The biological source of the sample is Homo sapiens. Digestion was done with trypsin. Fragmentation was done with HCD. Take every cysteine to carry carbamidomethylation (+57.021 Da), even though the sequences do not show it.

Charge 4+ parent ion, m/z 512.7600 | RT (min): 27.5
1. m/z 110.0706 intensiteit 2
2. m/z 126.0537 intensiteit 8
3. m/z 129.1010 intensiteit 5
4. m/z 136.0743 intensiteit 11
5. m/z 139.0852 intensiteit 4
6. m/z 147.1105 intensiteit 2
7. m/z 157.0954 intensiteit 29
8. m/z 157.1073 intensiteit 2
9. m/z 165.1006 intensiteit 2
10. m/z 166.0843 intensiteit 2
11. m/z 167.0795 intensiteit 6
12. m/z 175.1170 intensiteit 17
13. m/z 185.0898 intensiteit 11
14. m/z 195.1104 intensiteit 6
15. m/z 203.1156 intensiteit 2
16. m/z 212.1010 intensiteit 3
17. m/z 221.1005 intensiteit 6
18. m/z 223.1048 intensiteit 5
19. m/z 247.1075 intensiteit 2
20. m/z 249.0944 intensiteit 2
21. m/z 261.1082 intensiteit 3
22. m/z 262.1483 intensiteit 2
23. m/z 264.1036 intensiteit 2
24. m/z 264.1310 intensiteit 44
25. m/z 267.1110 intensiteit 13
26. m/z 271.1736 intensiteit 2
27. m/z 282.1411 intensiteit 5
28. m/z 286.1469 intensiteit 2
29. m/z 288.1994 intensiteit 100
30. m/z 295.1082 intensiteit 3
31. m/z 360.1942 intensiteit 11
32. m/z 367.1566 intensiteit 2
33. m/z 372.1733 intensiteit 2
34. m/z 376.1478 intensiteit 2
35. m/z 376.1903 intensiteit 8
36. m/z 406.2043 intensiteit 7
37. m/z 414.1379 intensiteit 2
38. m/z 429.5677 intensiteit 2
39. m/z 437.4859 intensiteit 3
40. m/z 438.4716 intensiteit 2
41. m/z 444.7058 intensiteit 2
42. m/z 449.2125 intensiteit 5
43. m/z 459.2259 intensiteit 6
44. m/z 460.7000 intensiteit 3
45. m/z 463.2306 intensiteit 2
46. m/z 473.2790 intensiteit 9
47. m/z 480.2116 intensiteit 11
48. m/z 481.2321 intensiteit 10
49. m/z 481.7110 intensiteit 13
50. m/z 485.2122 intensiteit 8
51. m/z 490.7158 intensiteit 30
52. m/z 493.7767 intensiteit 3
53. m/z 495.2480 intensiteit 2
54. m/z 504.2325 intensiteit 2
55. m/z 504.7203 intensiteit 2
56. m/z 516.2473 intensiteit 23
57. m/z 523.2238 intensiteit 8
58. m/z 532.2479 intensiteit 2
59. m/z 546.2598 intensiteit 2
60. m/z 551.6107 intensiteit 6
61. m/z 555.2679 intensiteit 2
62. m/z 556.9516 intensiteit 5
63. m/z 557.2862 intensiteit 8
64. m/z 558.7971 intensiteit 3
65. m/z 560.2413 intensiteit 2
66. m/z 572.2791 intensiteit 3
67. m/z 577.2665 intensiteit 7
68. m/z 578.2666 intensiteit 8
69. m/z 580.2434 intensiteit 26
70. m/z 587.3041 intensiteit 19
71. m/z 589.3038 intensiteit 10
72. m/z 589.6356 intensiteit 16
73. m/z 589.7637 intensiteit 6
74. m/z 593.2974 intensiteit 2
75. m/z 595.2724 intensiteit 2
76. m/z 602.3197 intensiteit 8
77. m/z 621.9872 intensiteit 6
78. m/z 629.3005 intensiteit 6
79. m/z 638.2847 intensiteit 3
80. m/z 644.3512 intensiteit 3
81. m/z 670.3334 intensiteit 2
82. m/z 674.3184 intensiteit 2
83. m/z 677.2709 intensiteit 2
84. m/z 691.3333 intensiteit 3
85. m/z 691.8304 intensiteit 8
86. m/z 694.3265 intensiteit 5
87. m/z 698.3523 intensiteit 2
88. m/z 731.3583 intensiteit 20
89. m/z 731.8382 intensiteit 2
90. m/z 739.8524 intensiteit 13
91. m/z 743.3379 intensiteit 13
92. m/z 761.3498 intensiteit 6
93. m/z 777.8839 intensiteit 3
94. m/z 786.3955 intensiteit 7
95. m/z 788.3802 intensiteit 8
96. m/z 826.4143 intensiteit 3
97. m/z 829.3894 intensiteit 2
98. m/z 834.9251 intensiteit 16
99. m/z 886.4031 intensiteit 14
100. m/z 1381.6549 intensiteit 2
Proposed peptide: SPPPPGGGNLGMNSRKPDLR as its M+1 isotope
Assignment confidence: 90%
Next best: n/a
Modifications: none; Share of listed intensity explained: 47%; Order not fixed by the main ion series: S1-P2, G6-N9, M12-D18
Ion assignments: a2 (157.0954) | y1-H2O (157.1073) | b2-H2O (167.0795) | y1 (175.1170) | b2 (185.0898) | internal PP (195.1104) | internal PGG (212.1010) | b3-H2O (264.1310) | y2-NH3 (271.1736) | b3 (282.1411) | y2 (288.1994) | internal PPPGG (406.2043) | y11³⁺ (429.5677) | internal PPGGGN (480.2116) | y16³⁺ (556.9516) | y16³⁺ M+1 (557.2862) | y9²⁺ (558.7971) | b7-H2O (572.2791) | y10²⁺ (587.3041) | y17³⁺ (589.3038) | y17³⁺ M+1 (589.6356) | b8-H2O (629.3005) | b9-H2O (743.3379) | b9 (761.3498) | y15-NH3²⁺ (777.8839) | y15²⁺ (786.3955) | y16-NH3²⁺ (826.4143) | y16²⁺ (834.9251)